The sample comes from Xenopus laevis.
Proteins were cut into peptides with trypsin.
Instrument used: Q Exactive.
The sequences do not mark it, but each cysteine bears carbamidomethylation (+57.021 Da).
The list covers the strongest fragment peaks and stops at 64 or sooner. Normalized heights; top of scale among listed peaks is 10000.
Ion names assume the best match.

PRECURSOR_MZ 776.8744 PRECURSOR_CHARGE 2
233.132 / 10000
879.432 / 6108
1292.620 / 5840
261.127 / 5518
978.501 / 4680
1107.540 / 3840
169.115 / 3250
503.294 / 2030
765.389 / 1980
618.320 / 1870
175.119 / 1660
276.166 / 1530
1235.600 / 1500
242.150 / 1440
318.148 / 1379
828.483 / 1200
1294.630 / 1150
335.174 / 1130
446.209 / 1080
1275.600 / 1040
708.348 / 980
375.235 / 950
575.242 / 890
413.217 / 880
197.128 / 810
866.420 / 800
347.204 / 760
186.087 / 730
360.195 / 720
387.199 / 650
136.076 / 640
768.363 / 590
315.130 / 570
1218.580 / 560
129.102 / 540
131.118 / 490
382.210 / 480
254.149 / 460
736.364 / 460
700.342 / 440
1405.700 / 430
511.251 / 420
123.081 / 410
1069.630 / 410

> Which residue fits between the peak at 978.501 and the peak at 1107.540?
Taking the difference yields 129.039, in agreement with glutamate (E), residue mass 129.043.

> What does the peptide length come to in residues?
Length: 13 residues.

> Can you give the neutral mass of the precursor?
First m/z − 1.00728, then × 2: 1551.734 Da.

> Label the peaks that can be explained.
y1 (175.119) | internal GQ (186.087) | b2-CH4SO (197.128) | a2 (233.132) | b3-CH4SO (254.149) | b2 (261.127) | y2 (276.166) | internal GQE (315.130) | b3 (318.148) | y3 (375.235) | b4-CH4SO (382.210) | b4 (446.209) | y4 (503.294) | b5-CH4SO (511.251) | y5 (618.320) | y6 (765.389) | prec-NH3++ (768.363) | y7 (879.432) | y8 (978.501) | y9 (1107.540) | y10-NH3 (1218.580) | y10 (1235.600) | y11-NH3 (1275.600) | y11 (1292.620) | y12 (1405.700)

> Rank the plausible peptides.
M[+15.9949]LGQEVNFN[+0.9840]QVTR [98%]

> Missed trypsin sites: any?
None.

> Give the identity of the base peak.
m/z 233.132 corresponds to a2, i.e. the first 2 residues (ML), charge 1+, minus CO.

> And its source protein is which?
Vitellogenin-B2 (vtgb1.S, A0A8J0V274), residues 735 to 747 (shared; other genes: 1).